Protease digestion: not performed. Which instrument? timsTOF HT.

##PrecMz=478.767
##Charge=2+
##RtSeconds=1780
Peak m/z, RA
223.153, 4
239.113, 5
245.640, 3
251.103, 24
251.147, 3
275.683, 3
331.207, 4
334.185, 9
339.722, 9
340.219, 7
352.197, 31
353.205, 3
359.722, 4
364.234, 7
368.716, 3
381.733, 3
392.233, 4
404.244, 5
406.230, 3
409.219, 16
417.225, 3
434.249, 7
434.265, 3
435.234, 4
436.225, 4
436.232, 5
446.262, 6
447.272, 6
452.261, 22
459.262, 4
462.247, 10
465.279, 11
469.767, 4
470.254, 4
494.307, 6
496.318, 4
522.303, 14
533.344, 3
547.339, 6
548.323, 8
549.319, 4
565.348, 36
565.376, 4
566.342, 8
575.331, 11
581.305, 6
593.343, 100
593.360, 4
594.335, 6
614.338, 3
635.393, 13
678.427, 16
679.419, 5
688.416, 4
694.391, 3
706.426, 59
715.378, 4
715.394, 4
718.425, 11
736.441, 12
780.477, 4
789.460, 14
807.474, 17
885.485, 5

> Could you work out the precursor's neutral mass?
The neutral mass is 955.519 Da, from (m/z − 1.00728) × 2.

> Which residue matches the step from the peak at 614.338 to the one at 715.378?
Gap: 101.040 | Match: threonine (T) | Residue mass: 101.048

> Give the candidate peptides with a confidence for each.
{"AGLTHLITM": "high, 85%", "AGLTHIITM": "very low, 10%"}
I/L variants: identical fragment masses.

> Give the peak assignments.
251.103 (y2), 614.338 (y5), 715.378 (y6), 885.485 (y8), 593.343 (b6), 706.426 (b7), 807.474 (b8), 404.244 (b8^2), 459.262 (y4-18), 434.249 (y8-18^2), 462.247 (b5-18), 575.331 (b6-18), 688.416 (b7-18), 789.460 (b8-18), 565.348 (a6), 678.427 (a7), 469.767 (precursor-18^2), 470.254 (precursor-17^2), 239.113 (int(TH)), 334.185 (int(LTH-18)), 352.197 (int(LTH)), 364.234 (int(HLI)), 409.219 (int(GLTH)), 465.279 (int(LTHL))